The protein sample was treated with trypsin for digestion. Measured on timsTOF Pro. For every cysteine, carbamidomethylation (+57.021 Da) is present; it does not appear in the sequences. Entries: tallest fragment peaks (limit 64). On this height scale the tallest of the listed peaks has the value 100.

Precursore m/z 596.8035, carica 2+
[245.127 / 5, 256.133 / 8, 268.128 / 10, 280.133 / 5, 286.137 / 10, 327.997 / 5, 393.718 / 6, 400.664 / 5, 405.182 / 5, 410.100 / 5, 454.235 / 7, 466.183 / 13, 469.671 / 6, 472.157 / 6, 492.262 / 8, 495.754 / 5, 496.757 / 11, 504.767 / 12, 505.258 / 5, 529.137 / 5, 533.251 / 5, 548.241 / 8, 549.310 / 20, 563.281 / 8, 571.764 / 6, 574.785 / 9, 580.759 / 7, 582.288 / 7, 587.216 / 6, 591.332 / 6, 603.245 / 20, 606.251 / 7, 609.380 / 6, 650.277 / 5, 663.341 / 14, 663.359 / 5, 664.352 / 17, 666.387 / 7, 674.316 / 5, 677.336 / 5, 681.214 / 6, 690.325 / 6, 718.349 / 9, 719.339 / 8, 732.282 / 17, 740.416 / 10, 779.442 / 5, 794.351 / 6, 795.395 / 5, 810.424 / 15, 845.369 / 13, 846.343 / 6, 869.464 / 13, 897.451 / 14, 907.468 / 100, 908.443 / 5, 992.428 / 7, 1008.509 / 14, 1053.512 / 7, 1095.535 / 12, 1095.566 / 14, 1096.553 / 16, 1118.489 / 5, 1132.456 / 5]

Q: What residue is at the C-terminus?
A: R = arginine.

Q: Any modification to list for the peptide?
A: No, none to report.

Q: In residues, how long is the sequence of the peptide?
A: Its length is 10 residues.

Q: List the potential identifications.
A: PSTPFNNLFR [very strong]

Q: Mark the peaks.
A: 907.468: y7, 549.310: y4, 810.424: y6, 1095.566: y9, 1008.509: y8, 504.767: y8(2+), 286.137: b3, 268.128: b3-18, 454.235: y7(2+), 495.754: y8-18(2+), 663.359: y5

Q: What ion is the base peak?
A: m/z 907.468 is y7: the last 7 residues (PFNNLFR), charge 1+.

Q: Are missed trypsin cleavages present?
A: Missed sites: 0.

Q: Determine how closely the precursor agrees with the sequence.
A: The theoretical value, m/z 596.8091, yields a relative error of -9.4 ppm.

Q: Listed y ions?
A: y4, y5, y6, y7, y8 and y9.